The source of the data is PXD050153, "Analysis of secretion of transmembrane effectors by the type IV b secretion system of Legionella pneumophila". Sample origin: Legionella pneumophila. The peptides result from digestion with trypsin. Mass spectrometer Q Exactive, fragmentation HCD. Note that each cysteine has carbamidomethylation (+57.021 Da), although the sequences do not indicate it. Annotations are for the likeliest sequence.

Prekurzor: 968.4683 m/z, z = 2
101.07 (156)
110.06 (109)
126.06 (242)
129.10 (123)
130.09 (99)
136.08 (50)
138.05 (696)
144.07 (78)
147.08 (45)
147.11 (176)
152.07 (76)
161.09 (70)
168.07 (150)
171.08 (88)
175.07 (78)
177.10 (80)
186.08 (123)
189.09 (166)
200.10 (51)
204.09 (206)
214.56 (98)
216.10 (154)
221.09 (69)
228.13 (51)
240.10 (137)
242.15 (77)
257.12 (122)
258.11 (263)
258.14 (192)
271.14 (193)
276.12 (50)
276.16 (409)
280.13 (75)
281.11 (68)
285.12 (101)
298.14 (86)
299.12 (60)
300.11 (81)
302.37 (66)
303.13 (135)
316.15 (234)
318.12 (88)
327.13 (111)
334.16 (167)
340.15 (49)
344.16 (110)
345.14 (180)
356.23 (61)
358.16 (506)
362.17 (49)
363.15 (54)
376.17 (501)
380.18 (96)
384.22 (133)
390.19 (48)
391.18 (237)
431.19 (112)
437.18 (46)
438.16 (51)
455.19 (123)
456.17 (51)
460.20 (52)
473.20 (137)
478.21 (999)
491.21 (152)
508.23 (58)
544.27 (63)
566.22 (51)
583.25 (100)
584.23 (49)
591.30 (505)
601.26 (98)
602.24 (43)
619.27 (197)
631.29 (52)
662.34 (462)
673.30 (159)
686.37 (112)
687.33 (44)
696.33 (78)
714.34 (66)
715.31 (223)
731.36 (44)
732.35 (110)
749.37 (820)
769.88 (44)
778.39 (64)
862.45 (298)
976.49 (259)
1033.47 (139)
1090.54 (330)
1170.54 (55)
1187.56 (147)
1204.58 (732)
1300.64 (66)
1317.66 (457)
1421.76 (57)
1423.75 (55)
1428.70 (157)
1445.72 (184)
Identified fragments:
147.11,y1
276.16,y2
391.18,y3
478.21,y4
591.30,y5
662.34,y6
749.37,y7
862.45,y8
976.49,y9
1090.54,y10
1204.58,y11
1317.66,y12
1445.72,y13
189.09,b2
276.12,b3
363.15,b4
491.21,b5
619.27,b6
732.35,b7
1187.56,b11
129.10,y1-H2O
130.09,y1-NH3
258.14,y2-H2O
460.20,y4-H2O
731.36,y7-H2O
1300.64,y12-NH3
1428.70,y13-NH3
778.39,y14-H2O 2+
171.08,b2-H2O
258.11,b3-H2O
345.14,b4-H2O
473.20,b5-H2O
601.26,b6-H2O
602.24,b6-NH3
714.34,b7-H2O
1170.54,b11-NH3
161.09,a2
147.08,int(SS-CO)
175.07,int(SS)
216.10,int(SQ)
228.13,int(LN)
242.15,int(QL)
257.12,int(QQ)
285.12,int(SSQ-H2O)
298.14,int(LSD-H2O)
303.13,int(SSQ)
316.15,int(LSD)
344.16,int(SQQ)
431.19,int(SSQQ)
101.07,Q immonium
Match: STSSQQLNNNLSALSDEK [99%]
Modified residues: none
Precursor mass error: +2.0 ppm
Bonds covered: 16 of 17
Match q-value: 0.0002
Measured neutral mass: 1934.922 Da
Termini: one end was not made by the enzyme
Order not fixed by the main ion series: S1-T2